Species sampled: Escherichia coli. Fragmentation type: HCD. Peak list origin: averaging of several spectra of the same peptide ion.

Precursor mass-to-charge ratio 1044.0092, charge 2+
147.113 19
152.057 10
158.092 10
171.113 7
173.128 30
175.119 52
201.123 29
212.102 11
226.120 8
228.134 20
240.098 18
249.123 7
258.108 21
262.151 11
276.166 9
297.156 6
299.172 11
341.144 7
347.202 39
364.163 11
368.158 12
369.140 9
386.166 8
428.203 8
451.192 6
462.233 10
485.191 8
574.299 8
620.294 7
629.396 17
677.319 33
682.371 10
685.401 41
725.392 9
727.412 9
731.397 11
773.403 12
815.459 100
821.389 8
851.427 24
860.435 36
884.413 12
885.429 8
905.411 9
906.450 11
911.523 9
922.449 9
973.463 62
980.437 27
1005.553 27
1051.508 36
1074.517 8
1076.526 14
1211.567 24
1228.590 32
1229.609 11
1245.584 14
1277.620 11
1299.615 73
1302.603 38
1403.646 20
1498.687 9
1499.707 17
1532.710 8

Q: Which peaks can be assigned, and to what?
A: 158.092 y1-NH3, 173.128 a2, 175.119 y1, 201.123 b2, 276.166 y2, 297.156 internal PAQ, 347.202 y3, 462.233 y4, 620.294 y6, 677.319 y7, 821.389 y17-H2O(2+), 973.463 y10, 1074.517 y11, 1245.584 y13, 1302.603 y14, 1403.646 y15

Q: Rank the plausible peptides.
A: TVVQQQTGGNTPAQGGTDATR
Estimated probability: 0.99

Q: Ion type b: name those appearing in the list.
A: b2.

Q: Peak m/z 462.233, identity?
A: The signal at m/z 462.233 is annotated y4: the last 4 residues (DATR), charge 1+.

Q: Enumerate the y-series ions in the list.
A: y1, y2, y3, y4, y6, y7, y10, y11, y13, y14 and y15.